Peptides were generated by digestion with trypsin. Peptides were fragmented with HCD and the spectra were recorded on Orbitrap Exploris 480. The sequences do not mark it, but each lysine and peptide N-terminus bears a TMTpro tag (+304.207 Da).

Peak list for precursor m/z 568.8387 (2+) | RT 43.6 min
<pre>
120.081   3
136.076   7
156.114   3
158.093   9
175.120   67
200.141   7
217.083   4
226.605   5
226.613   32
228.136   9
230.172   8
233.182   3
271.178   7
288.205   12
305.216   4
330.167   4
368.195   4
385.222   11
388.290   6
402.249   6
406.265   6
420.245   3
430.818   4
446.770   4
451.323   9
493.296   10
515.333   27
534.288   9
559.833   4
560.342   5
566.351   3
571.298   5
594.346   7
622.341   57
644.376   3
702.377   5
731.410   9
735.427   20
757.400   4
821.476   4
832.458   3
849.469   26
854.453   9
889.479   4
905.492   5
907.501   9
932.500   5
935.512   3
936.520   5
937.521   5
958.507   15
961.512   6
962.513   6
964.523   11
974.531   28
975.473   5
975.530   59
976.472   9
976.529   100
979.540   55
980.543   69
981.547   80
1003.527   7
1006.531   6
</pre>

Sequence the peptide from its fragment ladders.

The precursor at m/z 568.8387, charge 2+, has a neutral mass of 1135.663 Da.

y series | from C-terminus | start H2O + H+ (19.018):
y1 175.120: +156.102 = R
y2 288.205: +113.085 = L/I
y3 402.249: +114.044 = N
y4 515.333: +113.084 = L/I
y5 644.376: +129.043 = E
y6 731.410: +87.034 = S
Step from the last y ion to MH+: 405.26 = T with the terminal +304.21

b series, reading in from the N-terminus, initial value a proton (1.007):
b1 406.265: +405.258 = T with the terminal +304.21
b2 493.296: +87.031 = S
b3 622.341: +129.045 = E
b4 735.427: +113.086 = L/I
b5 849.469: +114.042 = N
Final b -> MH+ less water: 269.19 = possibly L/I + R

For the matched peptide, TSEINLR, the calculated mass is 1135.652 Da. These steps cannot tell L from I.

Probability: 99%
Ion assignments:
- 158.093: y1-NH3
- 175.120: y1
- 271.178: y2-NH3
- 288.205: y2
- 305.216: whole tag
- 330.167: int SEI
- 385.222: y3-NH3
- 402.249: y3
- 406.265: b1
- 493.296: b2
- 515.333: y4
- 559.833: precursor-H2O²⁺
- 594.346: a3
- 622.341: b3
- 644.376: y5
- 731.410: y6
- 735.427: b4
- 821.476: a5
- 849.469: b5